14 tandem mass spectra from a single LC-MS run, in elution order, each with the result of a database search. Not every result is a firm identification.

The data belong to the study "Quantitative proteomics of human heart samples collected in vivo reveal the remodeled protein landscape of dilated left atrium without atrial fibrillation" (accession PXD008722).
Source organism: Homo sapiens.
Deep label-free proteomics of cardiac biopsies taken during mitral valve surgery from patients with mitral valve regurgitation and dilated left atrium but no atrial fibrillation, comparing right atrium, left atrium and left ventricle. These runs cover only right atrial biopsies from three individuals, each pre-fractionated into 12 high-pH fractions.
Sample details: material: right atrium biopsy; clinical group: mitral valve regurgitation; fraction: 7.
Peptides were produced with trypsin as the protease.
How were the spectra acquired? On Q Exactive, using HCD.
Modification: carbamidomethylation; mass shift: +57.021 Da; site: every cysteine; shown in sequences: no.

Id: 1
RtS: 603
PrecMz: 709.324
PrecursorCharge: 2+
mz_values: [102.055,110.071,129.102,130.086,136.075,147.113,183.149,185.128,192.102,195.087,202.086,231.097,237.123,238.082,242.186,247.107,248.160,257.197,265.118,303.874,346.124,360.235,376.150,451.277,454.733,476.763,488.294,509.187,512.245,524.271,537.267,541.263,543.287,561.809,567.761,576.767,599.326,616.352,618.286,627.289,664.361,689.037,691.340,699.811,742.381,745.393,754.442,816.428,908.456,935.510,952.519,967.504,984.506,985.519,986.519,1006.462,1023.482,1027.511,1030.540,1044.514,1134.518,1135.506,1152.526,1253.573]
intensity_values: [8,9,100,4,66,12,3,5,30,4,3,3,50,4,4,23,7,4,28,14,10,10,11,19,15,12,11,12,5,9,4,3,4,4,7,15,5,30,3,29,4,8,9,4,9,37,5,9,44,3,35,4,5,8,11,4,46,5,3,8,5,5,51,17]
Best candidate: YTEDYEQQRGK selected as M+1
Probability: 99%
Lower-ranked matches: n/a
Formula: C60H89N17O23 | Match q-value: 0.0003
Peak labels: immonium E 102.06; y1-H2O 129.10; y1-NH3 130.09; immonium Y 136.08; y1 147.11; internal-TE 231.10; a2 237.12; b2-H2O 247.11; b2 265.12; internal-TED 346.12; y3 360.24; b3-H2O 376.15; y7++ 454.73; y4 488.29; b4 509.19; y8++ 512.25; y9-H2O++ 567.76; y9++ 576.77; y5-NH3 599.33; y5 616.35; y10-H2O++ 618.29; y10++ 627.29; precursor-H2O++ 699.81; y6 745.39; y7 908.46; y8-NH3 1006.46; y8 1023.48; y9-H2O 1134.52; y9-NH3 1135.51; y9 1152.53; y10 1253.57

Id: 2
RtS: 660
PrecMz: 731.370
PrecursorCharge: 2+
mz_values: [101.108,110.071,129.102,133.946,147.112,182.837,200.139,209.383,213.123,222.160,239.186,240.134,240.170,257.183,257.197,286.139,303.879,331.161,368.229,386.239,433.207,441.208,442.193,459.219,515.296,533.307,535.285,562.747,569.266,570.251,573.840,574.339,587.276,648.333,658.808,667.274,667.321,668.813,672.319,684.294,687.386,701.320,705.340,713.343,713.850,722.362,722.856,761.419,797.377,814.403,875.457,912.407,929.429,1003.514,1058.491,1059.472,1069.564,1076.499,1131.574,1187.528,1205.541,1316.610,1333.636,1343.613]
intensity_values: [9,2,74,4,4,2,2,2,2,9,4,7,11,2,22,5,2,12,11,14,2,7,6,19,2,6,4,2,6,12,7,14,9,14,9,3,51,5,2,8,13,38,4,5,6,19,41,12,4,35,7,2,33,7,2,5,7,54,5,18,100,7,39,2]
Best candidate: KKEFDINQQN[Ammonia-loss]SK
Probability: 75%
Lower-ranked matches: n/a
Peak labels: a1 101.11; y1-H2O 129.10; y1 147.11; b2-H2O 239.19; b2-NH3 240.17; b2 257.20; y3 331.16; b3-H2O 368.23; b3 386.24; y4-H2O 441.21; y4-NH3 442.19; y4 459.22; b4-H2O 515.30; b4 533.31; y5-H2O 569.27; y5-NH3 570.25; y5 587.28; b5 648.33; y11-NH3++ 658.81; y11++ 667.32; y6-NH3 684.29; y6 701.32; precursor-H2O++ 722.36; precursor-NH3++ 722.86; b6 761.42; y7-NH3 797.38; y7 814.40; b7 875.46; y8-NH3 912.41; y8 929.43; b8 1003.51; y9-H2O 1058.49; y9-NH3 1059.47; y9 1076.50; b9 1131.57; y10-H2O 1187.53; y10 1205.54; y11-NH3 1316.61; y11 1333.64

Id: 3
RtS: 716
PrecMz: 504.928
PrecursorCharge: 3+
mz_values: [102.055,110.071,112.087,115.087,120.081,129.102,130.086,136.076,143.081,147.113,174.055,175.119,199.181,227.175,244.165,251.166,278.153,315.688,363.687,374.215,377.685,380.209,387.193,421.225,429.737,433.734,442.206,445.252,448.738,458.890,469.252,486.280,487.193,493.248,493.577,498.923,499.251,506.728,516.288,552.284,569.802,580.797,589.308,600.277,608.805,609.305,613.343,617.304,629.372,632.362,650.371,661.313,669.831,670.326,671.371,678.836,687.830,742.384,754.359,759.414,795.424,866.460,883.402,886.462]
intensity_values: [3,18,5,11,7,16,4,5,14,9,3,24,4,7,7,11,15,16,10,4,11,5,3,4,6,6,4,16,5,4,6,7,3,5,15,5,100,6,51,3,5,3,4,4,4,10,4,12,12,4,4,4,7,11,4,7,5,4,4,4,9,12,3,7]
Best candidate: W[Dioxidation]RELHEEAVRR
Probability: 90%
Lower-ranked matches: n/a
Formula: C64H101N23O20 | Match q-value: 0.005
Peak labels: immonium E 102.06; immonium H 110.07; immonium R-NH3 112.09; y1 175.12; y4++ 251.17; y5++ 315.69; b5++ 377.69; y6++ 380.21; b6++ 442.21; y7++ 448.74; b3-NH3 487.19; precursor-H2O+++ 498.92; precursor-NH3+++ 499.25; b7++ 506.73; y9++ 569.80; a4 589.31; b4-NH3 600.28; y5-NH3 613.34; b4 617.30; b10-NH3++ 661.31; b10++ 669.83; y6-NH3 742.38; b5 754.36; y6 759.41; b6 883.40

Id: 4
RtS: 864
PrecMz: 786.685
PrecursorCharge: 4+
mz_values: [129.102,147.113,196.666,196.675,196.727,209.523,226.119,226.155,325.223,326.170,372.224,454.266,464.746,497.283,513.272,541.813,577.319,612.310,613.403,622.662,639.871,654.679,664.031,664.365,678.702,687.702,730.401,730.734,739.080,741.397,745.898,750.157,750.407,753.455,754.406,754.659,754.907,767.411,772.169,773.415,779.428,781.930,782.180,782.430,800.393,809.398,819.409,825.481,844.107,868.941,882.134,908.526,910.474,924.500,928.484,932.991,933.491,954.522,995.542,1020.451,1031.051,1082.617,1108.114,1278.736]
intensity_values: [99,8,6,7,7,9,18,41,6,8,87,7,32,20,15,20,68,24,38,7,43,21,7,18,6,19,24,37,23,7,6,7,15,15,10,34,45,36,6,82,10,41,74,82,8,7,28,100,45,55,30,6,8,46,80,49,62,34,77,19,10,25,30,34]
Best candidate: RPKDDSTKPKPEEEVKPVKEPDIKPQK selected as M+1
Probability: 99%
Lower-ranked matches: n/a
Formula: C138H232N38O45 | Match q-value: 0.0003
Peak labels: y1-H2O 129.10; y1 147.11; internal-PQ 226.12; internal-PK 226.16; internal-VKP 325.22; internal-PDI 326.17; y3 372.22; internal-EVKP 454.27; b8++ 464.75; b4 497.28; b9++ 513.27; y9++ 541.81; b10++ 577.32; b5 612.31; y5 613.40; y11++ 639.87; b17+++ 654.68; y17+++ 664.03; y17+++ 13C 664.37; b18+++ 687.70; b19+++ 730.40; b19+++ 13C 730.73; y19+++ 739.08; y13++ 753.46; b20+++ 773.42; precursor-H2O++++ 781.93; precursor-NH3++++ 782.18; precursor-NH3++++ 13C 782.43; b7 800.39; b14++ 819.41; y7 825.48; b22+++ 844.11; b15++ 868.94; b8-H2O 910.47; b24+++ 924.50; b8 928.48; b16++ 932.99; b16++ 13C 933.49; y8 954.52; y17++ 995.54; b18++ 1031.05; y9 1082.62; y19++ 1108.11; y11 1278.74

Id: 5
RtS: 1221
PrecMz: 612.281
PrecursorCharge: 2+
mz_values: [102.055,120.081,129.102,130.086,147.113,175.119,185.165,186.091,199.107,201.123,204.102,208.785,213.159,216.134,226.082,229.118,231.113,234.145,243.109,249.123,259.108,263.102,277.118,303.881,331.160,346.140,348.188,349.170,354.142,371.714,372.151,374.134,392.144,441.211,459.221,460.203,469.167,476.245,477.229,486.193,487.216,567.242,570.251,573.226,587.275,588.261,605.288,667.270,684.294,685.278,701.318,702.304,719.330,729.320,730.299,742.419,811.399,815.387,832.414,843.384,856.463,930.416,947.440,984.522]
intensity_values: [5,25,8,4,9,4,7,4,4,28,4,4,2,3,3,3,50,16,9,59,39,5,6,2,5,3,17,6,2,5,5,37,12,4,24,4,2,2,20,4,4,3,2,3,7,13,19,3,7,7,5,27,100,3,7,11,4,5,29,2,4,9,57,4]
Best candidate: EFDINQQN[Deamidated]SK
Probability: 65%
Lower-ranked matches: EFDINQQ[Deamidated]NSK, 30%
Peak labels, assuming the first: a1 102.06; immonium F 120.08; y1-H2O 129.10; y1-NH3 130.09; y1 147.11; internal-DI-CO 201.12; y2-H2O 216.13; internal-DI 229.12; y2 234.15; internal-NQ 243.11; a2 249.12; b2-H2O 259.11; internal-FD 263.10; b2 277.12; y3-H2O 331.16; y3 349.17; internal-QQN[Deamidated] 372.15; b3-H2O 374.13; b3 392.14; y4-H2O 459.22; y4-NH3 460.20; y4 477.23; internal-NQQN[Deamidated] 486.19; b4-H2O 487.22; y5-H2O 587.28; y5-NH3 588.26; y5 605.29; y6-H2O 701.32; y6-NH3 702.30; y6 719.33; b6-H2O 729.32; b6-NH3 730.30; y7-NH3 815.39; y7 832.41; y8-NH3 930.42; y8 947.44

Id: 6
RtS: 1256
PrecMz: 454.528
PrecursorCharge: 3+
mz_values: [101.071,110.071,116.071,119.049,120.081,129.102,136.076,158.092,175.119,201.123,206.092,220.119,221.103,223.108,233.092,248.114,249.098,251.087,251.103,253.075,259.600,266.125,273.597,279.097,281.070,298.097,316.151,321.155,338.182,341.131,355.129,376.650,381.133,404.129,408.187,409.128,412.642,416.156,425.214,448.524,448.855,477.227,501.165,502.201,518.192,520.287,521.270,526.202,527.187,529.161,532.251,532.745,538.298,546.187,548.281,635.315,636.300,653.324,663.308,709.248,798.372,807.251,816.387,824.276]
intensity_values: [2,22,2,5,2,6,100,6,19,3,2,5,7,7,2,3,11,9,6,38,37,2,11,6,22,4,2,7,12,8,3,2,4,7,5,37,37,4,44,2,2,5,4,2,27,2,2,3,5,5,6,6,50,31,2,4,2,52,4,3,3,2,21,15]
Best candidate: CHQ[Ammonia-loss]HYDLSYR
Probability: 75%
Lower-ranked matches: n/a
Peak labels: immonium H 110.07; immonium Y 136.08; y1-NH3 158.09; y1 175.12; internal-LS 201.12; internal-HQ[Ammonia-loss]-CO 221.10; internal-SY-CO 223.11; internal-SY-H2O 233.09; internal-HQ[Ammonia-loss] 249.10; internal-SY 251.10; b4++ 273.60; internal-YD 279.10; b2 298.10; internal-DLS 316.15; y2-NH3 321.16; y2 338.18; b5++ 355.13; a3 381.13; b6-NH3++ 404.13; y3-NH3 408.19; b3 409.13; b6++ 412.64; internal-HYD 416.16; y3 425.21; precursor-H2O+++ 448.52; precursor-NH3+++ 448.86; y7++ 477.23; a4 518.19; y4-H2O 520.29; y4-NH3 521.27; internal-Q[Ammonia-loss]HYD 527.19; b4-NH3 529.16; y8++ 532.75; y4 538.30; b4 546.19; y5-H2O 635.32; y5-NH3 636.30; y5 653.32; b5 709.25; y6-H2O 798.37; b6-NH3 807.25; y6 816.39; b6 824.28

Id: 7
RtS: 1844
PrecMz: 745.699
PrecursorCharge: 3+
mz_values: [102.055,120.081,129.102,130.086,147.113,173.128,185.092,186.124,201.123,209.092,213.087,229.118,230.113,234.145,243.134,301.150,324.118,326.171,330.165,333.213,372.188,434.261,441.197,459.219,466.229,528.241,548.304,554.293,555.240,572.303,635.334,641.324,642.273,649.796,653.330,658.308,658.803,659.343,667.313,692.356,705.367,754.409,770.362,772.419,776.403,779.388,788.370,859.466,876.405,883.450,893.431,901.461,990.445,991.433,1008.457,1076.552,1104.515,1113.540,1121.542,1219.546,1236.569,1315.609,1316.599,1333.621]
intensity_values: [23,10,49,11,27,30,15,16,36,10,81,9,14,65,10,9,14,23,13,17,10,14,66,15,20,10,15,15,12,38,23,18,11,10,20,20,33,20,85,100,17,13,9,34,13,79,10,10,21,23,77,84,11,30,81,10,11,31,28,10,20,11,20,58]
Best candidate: GKDASISLEPDLDNSGSNTVSK selected as M+1
Probability: 99%
Lower-ranked matches: n/a
Formula: C91H152N26O39 | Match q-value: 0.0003
Peak labels: immonium E 102.06; y1-H2O 129.10; y1-NH3 130.09; y1 147.11; internal-SI-CO 173.13; internal-PD-CO 185.09; b2 186.12; internal-SI 201.12; internal-PD 213.09; internal-DL 229.12; b5++ 230.11; y2 234.15; internal-LE 243.13; b3 301.15; internal-PDL 326.17; internal-SLE 330.17; y3 333.21; b4 372.19; y4 434.26; internal-PDLD 441.20; b5 459.22; y5 548.30; b6-H2O 554.29; internal-PDLDN 555.24; b6 572.30; y6 635.33; b7-H2O 641.32; internal-PDLDNS 642.27; y13-H2O++ 658.31; y13-NH3++ 658.80; y13++ 667.31; y7 692.36; b8-H2O 754.41; b8 772.42; y8 779.39; y15++ 788.37; y9-NH3 876.41; b9-H2O 883.45; y9 893.43; b9 901.46; y10-H2O 990.45; y10-NH3 991.43; y10 1008.46; y11-NH3 1104.52; b11 1113.54; y11 1121.54; y12-NH3 1219.55; y12 1236.57; y13-H2O 1315.61; y13-NH3 1316.60; y13 1333.62

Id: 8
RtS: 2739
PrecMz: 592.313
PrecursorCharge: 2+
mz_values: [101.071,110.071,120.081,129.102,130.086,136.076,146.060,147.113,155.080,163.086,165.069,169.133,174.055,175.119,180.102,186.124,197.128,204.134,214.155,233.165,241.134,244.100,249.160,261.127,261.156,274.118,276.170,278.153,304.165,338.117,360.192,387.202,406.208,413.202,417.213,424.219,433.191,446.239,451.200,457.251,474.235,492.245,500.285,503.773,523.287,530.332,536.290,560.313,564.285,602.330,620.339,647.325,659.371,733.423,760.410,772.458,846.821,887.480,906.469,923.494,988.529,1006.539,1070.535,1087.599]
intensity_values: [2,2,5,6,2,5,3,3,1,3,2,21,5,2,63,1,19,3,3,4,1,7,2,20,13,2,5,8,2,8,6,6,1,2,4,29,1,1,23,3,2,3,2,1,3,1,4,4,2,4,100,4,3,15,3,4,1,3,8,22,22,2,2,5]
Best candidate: LM[Oxidation]W[Trp->Kynurenin]IPVYGGK
Probability: 90%
Lower-ranked matches: n/a
Formula: C56H86N12O14S | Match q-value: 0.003
Peak labels: y1-H2O 129.10; y1-NH3 130.09; immonium Y 136.08; y1 147.11; y2-H2O 186.12; b2-CH4SO 197.13; y2 204.13; b2 261.13; y3 261.16; internal-W[Trp->Kynurenin]I-CO 276.17; internal-W[Trp->Kynurenin]I 304.17; internal-M[Oxidation]W[Trp->Kynurenin] 338.12; internal-PVY 360.19; b3-CH4SO 387.20; y4-H2O 406.21; internal-PVYG 417.21; y4 424.22; b3-H2O 433.19; b3 451.20; internal-PVYGG 474.24; b4-CH4SO 500.29; y5 523.29; a4 536.29; precursor-CH4SO++ 560.31; b4 564.29; y6 620.34; y7 733.42; b6 760.41; y8-NH3 906.47; y8 923.49; y9-CH4SO 1006.54; y9 1070.54

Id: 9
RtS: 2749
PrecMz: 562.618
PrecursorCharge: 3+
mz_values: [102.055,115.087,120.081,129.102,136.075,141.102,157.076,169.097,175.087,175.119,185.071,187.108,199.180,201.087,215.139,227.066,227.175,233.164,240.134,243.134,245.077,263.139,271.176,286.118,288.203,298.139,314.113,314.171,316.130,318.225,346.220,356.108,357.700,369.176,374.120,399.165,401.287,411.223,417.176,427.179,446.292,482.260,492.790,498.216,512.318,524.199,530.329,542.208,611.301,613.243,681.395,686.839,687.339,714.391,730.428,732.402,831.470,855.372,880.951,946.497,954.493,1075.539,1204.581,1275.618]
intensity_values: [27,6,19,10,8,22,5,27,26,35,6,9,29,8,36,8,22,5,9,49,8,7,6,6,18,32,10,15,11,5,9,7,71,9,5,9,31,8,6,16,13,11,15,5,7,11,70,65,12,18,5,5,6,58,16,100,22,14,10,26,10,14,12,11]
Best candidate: LEAPAEEDVW[Oxidation]EILR
Probability: 90%
Lower-ranked matches: n/a
Formula: C75H116N18O26 | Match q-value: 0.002
Peak labels: immonium E 102.06; internal-AP-CO 141.10; internal-AP 169.10; y1 175.12; internal-IL-CO 199.18; internal-EA 201.09; a2 215.14; internal-ED-H2O 227.07; internal-IL 227.18; internal-APA 240.13; b2 243.13; internal-ED 245.08; y2-NH3 271.18; y2 288.20; internal-EAP 298.14; b3 314.17; internal-EED-H2O 356.11; y5-H2O++ 357.70; internal-EAPA 369.18; internal-EED 374.12; y3 401.29; b4 411.22; internal-DVW[Oxidation] 417.18; internal-PAEE 427.18; b5 482.26; y4-H2O 512.32; y4 530.33; internal-PAEED 542.21; b6 611.30; y11++ 686.84; y11++ 13C 687.34; y5-H2O 714.39; y5 732.40; y6 831.47; b8 855.37; y7 946.50; y8 1075.54; y9 1204.58; y10 1275.62

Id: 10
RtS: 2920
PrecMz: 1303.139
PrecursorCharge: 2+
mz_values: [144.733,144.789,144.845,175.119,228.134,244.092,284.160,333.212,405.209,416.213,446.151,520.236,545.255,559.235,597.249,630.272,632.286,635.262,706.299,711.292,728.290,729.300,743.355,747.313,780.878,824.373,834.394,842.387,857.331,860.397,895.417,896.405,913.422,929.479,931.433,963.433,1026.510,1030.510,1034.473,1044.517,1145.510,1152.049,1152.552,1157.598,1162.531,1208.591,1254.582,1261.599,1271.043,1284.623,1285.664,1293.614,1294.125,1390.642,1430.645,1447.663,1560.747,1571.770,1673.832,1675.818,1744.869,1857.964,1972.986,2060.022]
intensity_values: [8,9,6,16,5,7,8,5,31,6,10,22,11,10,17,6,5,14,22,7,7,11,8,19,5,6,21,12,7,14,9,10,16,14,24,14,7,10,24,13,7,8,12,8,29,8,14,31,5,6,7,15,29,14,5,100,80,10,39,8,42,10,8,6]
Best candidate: STINESDIAILGEVQAEKADDTER selected as M+1
Probability: 99%
Lower-ranked matches: n/a
Formula: C107H178N30O45 | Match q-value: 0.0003
Peak labels: y1 175.12; internal-IN 228.13; internal-NE 244.09; b3-H2O 284.16; y3 405.21; b4 416.21; internal-NESD 446.15; y4 520.24; b5 545.26; b6 632.29; y5 635.26; y6 706.30; b7-H2O 729.30; b7 747.31; y14++ 780.88; y7 834.39; b8-H2O 842.39; b8 860.40; b9-H2O 913.42; y17++ 929.48; b9 931.43; y8 963.43; b10-H2O 1026.51; y19++ 1030.51; y9 1034.47; b10 1044.52; y10-NH3 1145.51; y21++ 1152.05; y21++ 13C 1152.55; b11 1157.60; y10 1162.53; y22++ 1208.59; y11 1261.60; precursor-NH3++ 1294.13; y12 1390.64; y13-NH3 1430.65; y13 1447.66; y14 1560.75; y15 1673.83; y16 1744.87; y17 1857.96; y18 1972.99; y19 2060.02

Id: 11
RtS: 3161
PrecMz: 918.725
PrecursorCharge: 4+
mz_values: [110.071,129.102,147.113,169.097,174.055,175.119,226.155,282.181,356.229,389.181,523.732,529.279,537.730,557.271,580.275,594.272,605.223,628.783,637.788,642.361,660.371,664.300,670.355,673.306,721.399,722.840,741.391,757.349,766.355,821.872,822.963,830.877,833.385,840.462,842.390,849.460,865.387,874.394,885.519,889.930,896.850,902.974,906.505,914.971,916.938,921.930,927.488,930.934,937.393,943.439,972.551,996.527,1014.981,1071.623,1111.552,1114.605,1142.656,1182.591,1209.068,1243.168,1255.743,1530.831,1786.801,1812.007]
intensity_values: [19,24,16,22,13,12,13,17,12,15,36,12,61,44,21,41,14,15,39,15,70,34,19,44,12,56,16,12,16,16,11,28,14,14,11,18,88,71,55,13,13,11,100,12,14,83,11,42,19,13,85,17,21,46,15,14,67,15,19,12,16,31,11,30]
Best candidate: NRGSNM[Oxidation]FNHLSAVSESIPALGW[Dioxidation]IAVSPKPGPYVK
Probability: 85%
Lower-ranked matches: n/a
Formula: C164H255N45O49S | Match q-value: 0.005
Peak labels: immonium H 110.07; y1-H2O 129.10; y1 147.11; internal-PA 169.10; internal-PK 226.16; internal-IPA 282.18; internal-LGW[Dioxidation] 389.18; b9++ 537.73; internal-PALGW[Dioxidation] 557.27; b10++ 594.27; b11-H2O++ 628.78; b11++ 637.79; y6 660.37; b12-H2O++ 664.30; internal-PALGW[Dioxidation]I 670.36; b12++ 673.31; b13++ 722.84; b14-H2O++ 757.35; b14++ 766.36; b15-H2O++ 821.87; b15++ 830.88; y16-NH3++ 849.46; b16-H2O++ 865.39; b16++ 874.39; y8 885.52; y17++ 906.51; b17-H2O++ 921.93; b17++ 930.93; b8 937.39; y9 972.55; b19++ 1014.98; y10 1071.62; y21++ 1114.61; y11 1142.66; b22++ 1209.07; y24++ 1243.17; y12 1255.74; y14 1530.83; y17 1812.01

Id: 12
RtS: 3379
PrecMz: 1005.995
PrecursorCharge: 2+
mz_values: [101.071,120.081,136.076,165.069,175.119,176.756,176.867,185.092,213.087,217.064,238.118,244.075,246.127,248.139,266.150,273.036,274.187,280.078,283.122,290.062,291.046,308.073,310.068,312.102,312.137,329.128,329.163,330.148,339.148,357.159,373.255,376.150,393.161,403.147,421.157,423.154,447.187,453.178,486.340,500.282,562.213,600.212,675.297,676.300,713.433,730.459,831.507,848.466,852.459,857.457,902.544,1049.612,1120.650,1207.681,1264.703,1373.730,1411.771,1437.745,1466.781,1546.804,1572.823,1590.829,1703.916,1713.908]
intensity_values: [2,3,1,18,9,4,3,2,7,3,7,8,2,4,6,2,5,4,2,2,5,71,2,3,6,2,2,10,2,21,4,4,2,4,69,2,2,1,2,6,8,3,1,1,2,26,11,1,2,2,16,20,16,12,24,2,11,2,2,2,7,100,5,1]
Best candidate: M[Dioxidation]CLYFGSAFATPFLVVR
Probability: 85%
Lower-ranked matches: n/a
Formula: C94H139N21O24S2 | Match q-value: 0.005
Peak labels: immonium F 120.08; immonium Y 136.08; y1 175.12; y2 274.19; y3 373.26; y4 486.34; b4 600.21; y6-NH3 713.43; y6 730.46; y7 831.51; y8 902.54; y9 1049.61; y10 1120.65; y11 1207.68; y12 1264.70; y13 1411.77

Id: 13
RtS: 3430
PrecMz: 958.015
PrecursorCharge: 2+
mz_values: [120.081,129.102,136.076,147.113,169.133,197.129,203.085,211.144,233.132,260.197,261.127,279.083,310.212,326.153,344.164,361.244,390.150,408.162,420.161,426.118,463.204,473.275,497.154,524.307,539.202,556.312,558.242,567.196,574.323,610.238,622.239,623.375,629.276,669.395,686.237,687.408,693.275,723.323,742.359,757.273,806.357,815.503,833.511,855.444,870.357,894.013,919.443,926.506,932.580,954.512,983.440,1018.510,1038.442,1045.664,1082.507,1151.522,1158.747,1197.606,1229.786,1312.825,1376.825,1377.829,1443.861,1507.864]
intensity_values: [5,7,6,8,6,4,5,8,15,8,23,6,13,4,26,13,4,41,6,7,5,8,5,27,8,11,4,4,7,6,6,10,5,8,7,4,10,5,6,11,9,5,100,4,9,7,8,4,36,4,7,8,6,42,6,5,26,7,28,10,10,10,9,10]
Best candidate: MLM[Dioxidation]MM[Oxidation]ALLVPLVYTIK
Probability: 70%
Lower-ranked matches: M[Dioxidation]LMMM[Oxidation]ALLVPLVYTIK, 20%
Peak labels, assuming the first: y1-H2O 129.10; immonium Y 136.08; y1 147.11; internal-VP-CO 169.13; internal-VP 197.13; internal-PL 211.14; y2 260.20; internal-MM[Oxidation] 279.08; internal-LVP 310.21; y3 361.24; b3-H2O 390.15; b3 408.16; internal-MM[Oxidation]AL 463.20; internal-PLVY 473.28; y4 524.31; b4 539.20; internal-PLVYT 574.32; b5-CH4SO 622.24; y5 623.38; b5 686.24; internal-PLVYTI 687.41; b6-CH4SO 693.28; b6 757.27; b7-CH4SO 806.36; y7-H2O 815.50; y7 833.51; b7 870.36; b8-CH4SO 919.44; y8 932.58; b8 983.44; b9-CH4SO 1018.51; y9 1045.66; b9 1082.51; y10 1158.75; y11 1229.79; y12-CH4SO 1312.83; y12 1376.83; y12 13C 1377.83; y13-CH4SO 1443.86; y13 1507.86

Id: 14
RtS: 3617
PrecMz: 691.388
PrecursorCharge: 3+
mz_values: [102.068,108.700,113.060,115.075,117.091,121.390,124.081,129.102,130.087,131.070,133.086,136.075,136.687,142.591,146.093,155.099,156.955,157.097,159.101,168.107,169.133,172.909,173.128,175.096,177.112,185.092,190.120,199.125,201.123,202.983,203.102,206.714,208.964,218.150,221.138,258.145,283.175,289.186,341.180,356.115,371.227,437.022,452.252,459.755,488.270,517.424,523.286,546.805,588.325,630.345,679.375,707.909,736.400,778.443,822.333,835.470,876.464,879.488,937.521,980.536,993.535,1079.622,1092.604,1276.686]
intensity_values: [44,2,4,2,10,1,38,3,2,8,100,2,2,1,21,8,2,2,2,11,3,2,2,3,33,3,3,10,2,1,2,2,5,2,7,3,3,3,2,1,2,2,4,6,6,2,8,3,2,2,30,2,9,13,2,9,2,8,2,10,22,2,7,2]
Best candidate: no reliable match